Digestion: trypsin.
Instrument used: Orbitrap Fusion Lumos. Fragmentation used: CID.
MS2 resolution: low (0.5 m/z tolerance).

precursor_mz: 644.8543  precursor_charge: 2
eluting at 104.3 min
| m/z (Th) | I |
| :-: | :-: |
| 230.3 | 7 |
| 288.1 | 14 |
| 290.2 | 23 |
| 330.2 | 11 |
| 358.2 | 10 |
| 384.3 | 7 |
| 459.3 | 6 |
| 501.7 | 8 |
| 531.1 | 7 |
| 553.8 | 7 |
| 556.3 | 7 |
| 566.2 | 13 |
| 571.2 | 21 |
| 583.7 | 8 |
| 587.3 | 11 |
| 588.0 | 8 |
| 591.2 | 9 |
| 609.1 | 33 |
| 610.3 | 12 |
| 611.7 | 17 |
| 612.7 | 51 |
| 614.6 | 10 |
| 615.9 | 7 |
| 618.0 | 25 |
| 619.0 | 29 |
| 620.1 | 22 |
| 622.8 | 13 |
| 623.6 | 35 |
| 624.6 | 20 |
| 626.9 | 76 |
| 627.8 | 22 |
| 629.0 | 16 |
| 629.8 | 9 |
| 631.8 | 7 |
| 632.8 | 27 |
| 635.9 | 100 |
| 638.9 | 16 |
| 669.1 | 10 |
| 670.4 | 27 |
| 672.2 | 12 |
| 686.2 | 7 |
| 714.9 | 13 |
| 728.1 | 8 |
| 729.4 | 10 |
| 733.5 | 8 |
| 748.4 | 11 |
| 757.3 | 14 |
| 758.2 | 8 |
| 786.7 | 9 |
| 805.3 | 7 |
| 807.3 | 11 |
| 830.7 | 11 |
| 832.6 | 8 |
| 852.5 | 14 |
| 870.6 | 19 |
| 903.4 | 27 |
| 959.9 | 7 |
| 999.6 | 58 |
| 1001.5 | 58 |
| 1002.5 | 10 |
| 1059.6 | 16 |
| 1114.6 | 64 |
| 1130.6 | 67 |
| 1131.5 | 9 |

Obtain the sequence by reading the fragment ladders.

Precursor: m/z 644.8543; charge: 2+; neutral mass: 1287.694 Da.

Beginning at water plus a proton (19.018), read the y ions from the C-terminus:
y2 290.2: +271.2 = perhaps D + R (order unknown)
y? 903.4: +613.2 = residues not identified by this step
y? 1002.5: +99.1 = V
MH+ minus the last y ion: 286.2 = G with the terminal +229.16

From a start of one proton (1.007), the b ions read from the N-terminal end:
b? 571.2: +570.2 = residues not identified by this step
b? 670.4: +99.2 = V
b? 757.3: +86.9 = S
b? 870.6: +113.3 = L/I
b? 999.6: +129.0 = E
b? 1114.6: +115.0 = D
Delta (MH+ - H2O - last b): 156.1 = R

The complement of y 903.4 lies 184.9 from b 571.2: perhaps A + N, or G + Q (order unknown)

Sequence with mass gaps: [TMT6plex]-GV{184.9}VSLEDR. L is written for L/I.

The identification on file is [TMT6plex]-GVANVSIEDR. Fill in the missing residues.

Gap 184.9 -> AN (185.080)
The whole peptide comes to 1287.699 Da, against 1287.694 measured.

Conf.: 99%
Annotated peaks:
290.2 y2
358.2 a2
501.7 y9++
571.2 b4
635.9 p-H2O++
670.4 b5
729.4 a6
757.3 b6
758.2 b6 M+1
852.5 b7-H2O
870.6 b7
903.4 y8
999.6 b8
1002.5 y9
1114.6 b9